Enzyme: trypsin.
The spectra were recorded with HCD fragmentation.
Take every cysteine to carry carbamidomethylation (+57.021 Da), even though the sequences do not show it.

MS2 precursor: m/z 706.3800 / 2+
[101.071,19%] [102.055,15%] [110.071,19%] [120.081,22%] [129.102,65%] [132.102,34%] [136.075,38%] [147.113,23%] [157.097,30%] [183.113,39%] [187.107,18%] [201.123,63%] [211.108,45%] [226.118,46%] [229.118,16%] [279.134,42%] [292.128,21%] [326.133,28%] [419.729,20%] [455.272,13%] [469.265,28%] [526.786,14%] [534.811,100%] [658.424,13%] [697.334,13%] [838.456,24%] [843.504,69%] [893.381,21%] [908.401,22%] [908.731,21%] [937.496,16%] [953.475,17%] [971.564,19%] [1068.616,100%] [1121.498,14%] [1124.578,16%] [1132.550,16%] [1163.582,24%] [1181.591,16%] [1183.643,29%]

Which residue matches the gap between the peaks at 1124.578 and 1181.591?
The spacing of 57.013 matches glycine (G), whose residue mass is 57.021.

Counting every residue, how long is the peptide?
The peptide has 13 residues.

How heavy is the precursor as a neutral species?
The value is 1410.745 Da, the product of (m/z − 1.00728) and 2.

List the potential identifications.
EVDPQGQRTIGVI
Estimated confidence: secure
Close rivals: none

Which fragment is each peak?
{"101.07": "immonium Q", "102.06": "a1", "129.10": "internal GV-CO", "132.10": "y1", "157.10": "internal GV", "201.12": "a2", "211.11": "b2-H2O", "226.12": "internal PQ", "229.12": "b2", "326.13": "b3-H2O", "534.81": "y10(2+)", "658.42": "y6", "843.50": "y8", "971.56": "y9", "1068.62": "y10", "1124.58": "b10", "1163.58": "b11-H2O", "1181.59": "b11", "1183.64": "y11"}